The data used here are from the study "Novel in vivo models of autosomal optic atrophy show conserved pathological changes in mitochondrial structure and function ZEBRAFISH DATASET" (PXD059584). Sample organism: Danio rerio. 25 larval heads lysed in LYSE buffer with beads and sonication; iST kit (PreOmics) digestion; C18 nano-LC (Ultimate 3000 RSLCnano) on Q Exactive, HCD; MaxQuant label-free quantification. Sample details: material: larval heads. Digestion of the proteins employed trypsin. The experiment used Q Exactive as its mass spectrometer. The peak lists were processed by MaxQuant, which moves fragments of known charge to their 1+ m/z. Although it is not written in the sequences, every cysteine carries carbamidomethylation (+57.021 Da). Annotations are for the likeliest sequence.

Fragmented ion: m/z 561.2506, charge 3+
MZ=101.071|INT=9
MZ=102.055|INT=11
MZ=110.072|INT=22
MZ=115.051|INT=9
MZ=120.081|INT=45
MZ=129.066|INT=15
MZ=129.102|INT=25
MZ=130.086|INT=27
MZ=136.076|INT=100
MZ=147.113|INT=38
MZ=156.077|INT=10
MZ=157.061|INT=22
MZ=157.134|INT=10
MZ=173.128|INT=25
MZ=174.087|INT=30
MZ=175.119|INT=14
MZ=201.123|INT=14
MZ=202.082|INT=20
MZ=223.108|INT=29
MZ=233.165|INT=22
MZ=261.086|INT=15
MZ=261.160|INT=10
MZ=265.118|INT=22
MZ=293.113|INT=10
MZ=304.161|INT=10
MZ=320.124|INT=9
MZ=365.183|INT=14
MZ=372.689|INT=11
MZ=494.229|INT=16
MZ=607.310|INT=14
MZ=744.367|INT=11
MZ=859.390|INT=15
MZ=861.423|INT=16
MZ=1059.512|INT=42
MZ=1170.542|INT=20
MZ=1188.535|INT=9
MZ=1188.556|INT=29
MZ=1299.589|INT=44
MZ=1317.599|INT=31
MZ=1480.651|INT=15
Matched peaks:
102.055 imm E
110.072 imm H
129.102 y(1)-H2O+
130.086 y(1)-NH3+
136.076 imm Y
147.113 y(1)+
173.128 internal SL-CO
174.087 a(2)+
201.123 internal SL
202.082 b(2)+
265.118 internal YE-CO
293.113 internal YE
304.161 y(5)++
365.183 y(3)+
372.689 y(6)++
494.229 y(4)+
607.310 y(5)+
744.367 y(6)+
859.390 y(7)+
1059.512 y(9)+
1170.542 y(10)-H2O+
1188.535 b(10)+
1188.556 y(10)+
1299.589 y(11)-H2O+
1317.599 y(11)+
1480.651 y(12)+
First choice: NSYEESLDHLESMK
Match confidence: 99%
Molecular formula: C70H108N18O28S; Explained intensity: 73%; Backbone bonds with an ion: 10 of 13; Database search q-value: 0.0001; Measured neutral mass: 1680.730 Da; Stretches of unproven order: N1-S2, S6-L7, S12-M13